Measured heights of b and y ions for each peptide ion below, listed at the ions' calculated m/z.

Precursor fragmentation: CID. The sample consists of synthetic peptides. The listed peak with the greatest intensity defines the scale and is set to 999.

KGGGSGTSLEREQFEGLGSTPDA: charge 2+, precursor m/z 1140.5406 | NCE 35
387.199 -> 7 = b5+
403.182 -> 10 = y4+
444.220 -> 4 = b6+
490.214 -> 8 = y5+
545.268 -> 16 = b7+
547.236 -> 27 = y6+
580.289 -> 23 = b12++
632.300 -> 10 = b8+
644.318 -> 23 = b13++
660.320 -> 19 = y7+
703.831 -> 17 = y13++
717.341 -> 36 = y8+
745.384 -> 34 = b9+
768.352 -> 38 = y14++
782.374 -> 66 = b15++
846.384 -> 30 = y9+
867.426 -> 173 = b17++
868.410 -> 33 = y16++
874.427 -> 32 = b10+
895.937 -> 110 = b18++
939.453 -> 86 = b19++
947.445 -> 2 = y18++
989.977 -> 210 = b20++
990.961 -> 17 = y19++
993.452 -> 40 = y10+
1019.472 -> 20 = y20++
1030.528 -> 52 = b11+
1038.503 -> 29 = b21++
1047.982 -> 30 = y21++
1076.493 -> 999 = y22++
1096.017 -> 629 = b22++
1159.570 -> 23 = b12+
1250.554 -> 4 = y12+
1287.629 -> 50 = b13+
1406.655 -> 49 = y13+
1434.697 -> 43 = b14+
1535.697 -> 54 = y14+
1563.740 -> 95 = b15+
1620.761 -> 16 = b16+
1648.781 -> 3 = y15+
1733.845 -> 15 = b17+
1735.813 -> 13 = y16+
1790.867 -> 4 = b18+
1836.861 -> 12 = y17+
1877.899 -> 13 = b19+
1893.882 -> 9 = y18+
1978.947 -> 2 = b20+
1980.915 -> 3 = y19+

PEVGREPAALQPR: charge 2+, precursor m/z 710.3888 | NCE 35
227.103 -> 44 = b2+
272.172 -> 58 = y2+
326.171 -> 22 = b3+
328.198 -> 1 = y6++
334.672 -> 1 = b6++
376.724 -> 13 = y7++
383.193 -> 19 = b4+
383.198 -> 19 = b7++
400.230 -> 27 = y3+
418.717 -> 13 = b8++
454.235 -> 22 = b9++
513.314 -> 28 = y4+
519.296 -> 13 = y9++
539.294 -> 76 = b5+
547.807 -> 15 = y10++
574.807 -> 8 = b11++
584.352 -> 34 = y5+
597.341 -> 999 = y11++
623.333 -> 24 = b12++
655.389 -> 27 = y6+
661.862 -> 56 = y12++
668.336 -> 179 = b6+
752.441 -> 438 = y7+
765.389 -> 7 = b7+
836.426 -> 31 = b8+
881.484 -> 159 = y8+
907.463 -> 42 = b9+
1020.547 -> 94 = b10+
1037.585 -> 15 = y9+
1094.607 -> 3 = y10+
1148.606 -> 173 = b11+
1193.675 -> 2 = y11+
1245.659 -> 20 = b12+
1322.718 -> 3 = y12+

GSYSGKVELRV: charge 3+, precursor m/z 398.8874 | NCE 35
118.086 -> 3 = y1+
145.061 -> 75 = b2+
194.139 -> 1 = y3++
258.661 -> 3 = y4++
274.187 -> 5 = y2+
308.124 -> 28 = b3+
308.195 -> 28 = y5++
340.174 -> 16 = b7++
372.242 -> 6 = y6++
387.271 -> 174 = y3+
395.156 -> 1 = b4+
400.753 -> 4 = y7++
404.695 -> 1 = b8++
444.269 -> 374 = y8++
452.178 -> 2 = b5+
461.237 -> 2 = b9++
516.314 -> 74 = y4+
525.801 -> 999 = y9++
569.317 -> 4 = y10++
580.273 -> 6 = b6+
615.382 -> 39 = y5+
679.341 -> 9 = b7+
887.531 -> 1 = y8+
921.468 -> 1 = b9+